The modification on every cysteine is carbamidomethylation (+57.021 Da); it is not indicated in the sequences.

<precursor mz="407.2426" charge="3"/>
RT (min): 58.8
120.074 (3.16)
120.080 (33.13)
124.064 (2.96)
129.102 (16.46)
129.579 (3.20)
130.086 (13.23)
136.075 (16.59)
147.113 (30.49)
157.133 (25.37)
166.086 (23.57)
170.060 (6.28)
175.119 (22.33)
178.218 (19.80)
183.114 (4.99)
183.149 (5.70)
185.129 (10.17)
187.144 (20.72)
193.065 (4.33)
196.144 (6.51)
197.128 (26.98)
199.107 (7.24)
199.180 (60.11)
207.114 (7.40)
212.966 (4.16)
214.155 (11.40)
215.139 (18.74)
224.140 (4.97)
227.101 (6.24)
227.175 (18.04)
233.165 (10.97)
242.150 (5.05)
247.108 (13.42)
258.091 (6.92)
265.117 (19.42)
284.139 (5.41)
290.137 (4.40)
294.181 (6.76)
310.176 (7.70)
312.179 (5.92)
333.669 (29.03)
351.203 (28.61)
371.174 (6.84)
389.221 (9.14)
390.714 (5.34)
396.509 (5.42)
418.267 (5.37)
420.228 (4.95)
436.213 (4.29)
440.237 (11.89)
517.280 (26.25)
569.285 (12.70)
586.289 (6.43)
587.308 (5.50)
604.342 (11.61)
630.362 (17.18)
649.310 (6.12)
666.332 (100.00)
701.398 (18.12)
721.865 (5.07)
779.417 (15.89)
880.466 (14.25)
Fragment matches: 175.119 [y1], 199.180 [a2], 227.175 [b2], 312.179 [y2], 333.669 [y5²⁺], 440.237 [y3], 569.285 [y4], 649.310 [y5-NH3], 666.332 [y5], 779.417 [y6], 880.466 [y7]
Candidates:
* ILLTLPEQHR [near certain]
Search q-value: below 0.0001 | Taxon: Homo sapiens | Measured neutral mass: 1218.706 Da | Order not shown by the fragments: none

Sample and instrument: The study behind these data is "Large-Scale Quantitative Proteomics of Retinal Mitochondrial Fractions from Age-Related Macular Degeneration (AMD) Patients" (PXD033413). Taxonomy: Homo sapiens. The protease used was trypsin. The instrument in this experiment was Orbitrap Fusion Lumos.